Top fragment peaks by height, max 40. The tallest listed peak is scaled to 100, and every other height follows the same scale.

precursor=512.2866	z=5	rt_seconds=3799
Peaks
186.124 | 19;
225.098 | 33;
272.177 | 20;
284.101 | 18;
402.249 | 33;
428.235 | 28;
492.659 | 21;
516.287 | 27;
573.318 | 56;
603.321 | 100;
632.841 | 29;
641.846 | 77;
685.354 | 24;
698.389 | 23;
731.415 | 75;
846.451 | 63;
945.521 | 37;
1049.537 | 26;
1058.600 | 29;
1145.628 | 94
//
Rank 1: IWNVHSVLNVLHSLVDKSNINR
Match confidence: fairly high
Formula: C114H185N35O32; Precursor error: +1.6 ppm; Bond coverage: 10 of 21; From protein: Eukaryotic translation initiation factor 3 subunit L (EIF3L, Q9Y262); Order taken from the database: I1-V10, I20-R22
Marked peaks: 225.098 is internal HS | 272.177 is a2 | 402.249 is y3 | 428.235 is y11+++ | 516.287 is y4 | 573.318 is y10++ | 603.321 is y5 | 632.841 is y11-H2O++ | 641.846 is y11++ | 698.389 is y12++ | 731.415 is y6 | 846.451 is y7 | 945.521 is y8 | 1058.600 is y9 | 1145.628 is y10

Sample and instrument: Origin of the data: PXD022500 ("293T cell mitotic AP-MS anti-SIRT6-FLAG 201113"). This sample is of Homo sapiens origin. Sample details: strain: HEK293T; material: cells; treatment: paclitaxel (mitotic arrest); time: mitosis; medium: DMEM with 10% fetal bovine serum; extract: anti-FLAG immunoprecipitation, in-gel digest. Cleavage enzyme: trypsin. How were the spectra acquired? On Q Exactive HF, using HCD.